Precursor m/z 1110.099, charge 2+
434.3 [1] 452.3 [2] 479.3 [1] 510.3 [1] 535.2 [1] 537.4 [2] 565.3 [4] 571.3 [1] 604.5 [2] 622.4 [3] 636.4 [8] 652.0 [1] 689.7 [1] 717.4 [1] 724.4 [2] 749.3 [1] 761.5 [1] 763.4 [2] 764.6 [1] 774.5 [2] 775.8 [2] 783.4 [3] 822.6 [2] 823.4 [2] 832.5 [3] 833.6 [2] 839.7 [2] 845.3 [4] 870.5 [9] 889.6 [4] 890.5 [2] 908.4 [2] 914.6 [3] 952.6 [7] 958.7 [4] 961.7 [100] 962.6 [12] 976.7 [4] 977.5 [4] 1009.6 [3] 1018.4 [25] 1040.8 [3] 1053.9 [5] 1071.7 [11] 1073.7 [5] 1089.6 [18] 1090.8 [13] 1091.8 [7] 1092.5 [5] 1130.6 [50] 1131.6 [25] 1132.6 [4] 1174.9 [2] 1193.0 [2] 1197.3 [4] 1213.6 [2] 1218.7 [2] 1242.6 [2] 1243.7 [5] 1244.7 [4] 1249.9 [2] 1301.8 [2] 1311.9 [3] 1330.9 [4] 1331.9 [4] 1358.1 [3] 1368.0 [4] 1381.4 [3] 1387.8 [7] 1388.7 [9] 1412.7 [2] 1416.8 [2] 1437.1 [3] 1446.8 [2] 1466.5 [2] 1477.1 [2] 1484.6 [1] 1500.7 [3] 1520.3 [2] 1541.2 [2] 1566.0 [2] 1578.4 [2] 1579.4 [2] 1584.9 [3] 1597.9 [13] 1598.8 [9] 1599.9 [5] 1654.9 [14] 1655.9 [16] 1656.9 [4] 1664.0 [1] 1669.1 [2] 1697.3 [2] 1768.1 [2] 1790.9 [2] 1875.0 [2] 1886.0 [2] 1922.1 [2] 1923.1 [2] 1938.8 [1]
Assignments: 636.4: y_5, 783.4: y_6, 870.5: y_7, 1130.6: y_9, 1243.7: y_10, 1387.8: y_12, 1500.7: y_13, 1597.9: y_14, 1654.9: y_15, 1922.1: y_18, 961.7: y_18^2+, 1018.4: y_19^2+, 1053.9: y_20^2+, 452.3: b_5, 565.3: b_6, 622.4: b_7, 832.5: b_9, 889.6: b_10, 976.7: b_11, 1089.6: b_12, 958.7: b_11-18, 1071.7: b_12-18, 833.6: b_9 iso1, 890.5: b_10 iso1, 1131.6: y_9 iso1, 1244.7: y_10 iso1, 1598.8: y_14 iso1, 1655.9: y_15 iso1, 1923.1: y_18 iso1
Possible identities: {"IALPGLGPIGSIPYSFSTLC[+57.0215]R": 0.99}
Chemical formula: C102H163N25O28S; Theoretical neutral mass: 2218.1820 Da; Matched intensity: 64%; Bond coverage: 14 of 20; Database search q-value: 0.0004; Measured neutral mass: 2218.183 Da; Residues whose order the peaks leave open: P4-G5, P13-Y14, S17-R21

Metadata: organism=Populus tremula x Populus alba. The sample: strain: INRA 717-1B4; material: leaf; extract: chitin bead affinity pull-down, SDS-PAGE gel slice in-gel tryptic digest. Proteins were cut into peptides with trypsin. The data come from LTQ Orbitrap Velos. Low-resolution MS/MS; allow 0.5 m/z on fragment masses.